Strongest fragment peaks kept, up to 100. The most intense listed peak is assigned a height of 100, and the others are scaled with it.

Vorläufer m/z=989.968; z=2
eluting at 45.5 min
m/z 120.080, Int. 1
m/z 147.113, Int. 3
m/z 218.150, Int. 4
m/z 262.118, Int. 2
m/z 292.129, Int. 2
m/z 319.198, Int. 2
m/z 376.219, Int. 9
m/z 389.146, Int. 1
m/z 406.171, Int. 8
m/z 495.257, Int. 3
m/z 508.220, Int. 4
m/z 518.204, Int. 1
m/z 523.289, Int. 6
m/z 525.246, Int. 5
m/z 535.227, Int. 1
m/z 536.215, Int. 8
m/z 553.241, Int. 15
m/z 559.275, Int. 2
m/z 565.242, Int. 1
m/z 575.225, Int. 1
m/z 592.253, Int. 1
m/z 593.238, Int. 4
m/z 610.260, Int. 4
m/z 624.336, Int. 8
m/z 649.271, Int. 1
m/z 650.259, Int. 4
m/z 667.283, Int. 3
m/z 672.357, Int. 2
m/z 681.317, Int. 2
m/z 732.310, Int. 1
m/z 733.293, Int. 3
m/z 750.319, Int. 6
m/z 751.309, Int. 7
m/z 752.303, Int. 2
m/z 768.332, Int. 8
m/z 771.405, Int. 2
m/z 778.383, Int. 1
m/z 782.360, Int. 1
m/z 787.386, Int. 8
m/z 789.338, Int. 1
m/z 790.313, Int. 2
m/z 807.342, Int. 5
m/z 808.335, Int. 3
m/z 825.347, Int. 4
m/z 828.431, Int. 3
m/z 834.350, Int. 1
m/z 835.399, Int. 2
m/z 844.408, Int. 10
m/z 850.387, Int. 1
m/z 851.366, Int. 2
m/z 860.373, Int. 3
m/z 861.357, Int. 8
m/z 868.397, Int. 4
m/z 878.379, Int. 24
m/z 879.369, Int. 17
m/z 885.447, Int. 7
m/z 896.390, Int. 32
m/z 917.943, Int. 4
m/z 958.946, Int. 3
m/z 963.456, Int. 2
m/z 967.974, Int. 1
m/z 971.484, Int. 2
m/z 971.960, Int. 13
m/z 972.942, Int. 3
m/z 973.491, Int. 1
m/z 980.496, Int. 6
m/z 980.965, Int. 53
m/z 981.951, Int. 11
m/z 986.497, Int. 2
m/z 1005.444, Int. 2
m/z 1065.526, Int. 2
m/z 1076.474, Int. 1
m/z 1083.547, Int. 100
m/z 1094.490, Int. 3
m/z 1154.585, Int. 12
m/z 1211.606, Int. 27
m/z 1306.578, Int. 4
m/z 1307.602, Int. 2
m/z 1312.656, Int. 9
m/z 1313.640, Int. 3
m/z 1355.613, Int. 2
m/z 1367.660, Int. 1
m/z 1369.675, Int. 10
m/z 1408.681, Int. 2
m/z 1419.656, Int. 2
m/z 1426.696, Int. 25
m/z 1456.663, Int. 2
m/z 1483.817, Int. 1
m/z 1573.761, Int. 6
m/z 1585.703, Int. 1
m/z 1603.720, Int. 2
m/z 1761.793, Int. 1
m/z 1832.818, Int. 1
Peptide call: SGFNFGGTGAPTGGFTFGTAK (secure)
Mods: none
Molecular formula: C90H127N23O28
Monoisotopic mass: 1977.9221 Da
Explained intensity: 83%
Backbone bonds with an ion: 19 of 20
Residues the ladder does not order: S1-G2
Peak assignments: 147.113 = y1, 218.150 = y2, 319.198 = y3, 376.219 = y4, 523.289 = y5, 624.336 = y6, 771.405 = y7, 828.431 = y8, 885.447 = y9, 986.497 = y10, 1083.547 = y11, 1154.585 = y12, 1211.606 = y13, 1312.656 = y14, 1369.675 = y15, 1426.696 = y16, 1573.761 = y17, 787.386 = y17++, 844.408 = y18++, 917.943 = y19++, 292.129 = b3, 406.171 = b4, 553.241 = b5, 610.260 = b6, 667.283 = b7, 768.332 = b8, 825.347 = b9, 896.390 = b10, 1094.490 = b12, 1355.613 = b15, 1603.720 = b17, 1761.793 = b19, 1832.818 = b20, 1408.681 = y16-H2O, 778.383 = y17-H2O++, 835.399 = y18-H2O++, 389.146 = b4-NH3, 535.227 = b5-H2O, 536.215 = b5-NH3, 592.253 = b6-H2O, 593.238 = b6-NH3, 649.271 = b7-H2O, 650.259 = b7-NH3, 750.319 = b8-H2O, 751.309 = b8-NH3, 807.342 = b9-H2O, 878.379 = b10-H2O, 879.369 = b10-NH3, 1076.474 = b12-H2O, 1585.703 = b17-H2O, 525.246 = a5, 868.397 = a10, 980.965 = p-H2O++, 262.118 = internal FN, 120.080 = F immonium

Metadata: Sample conditions: run type: standard. Dissociation method: HCD. No biological sample was used; the peptides were synthesised.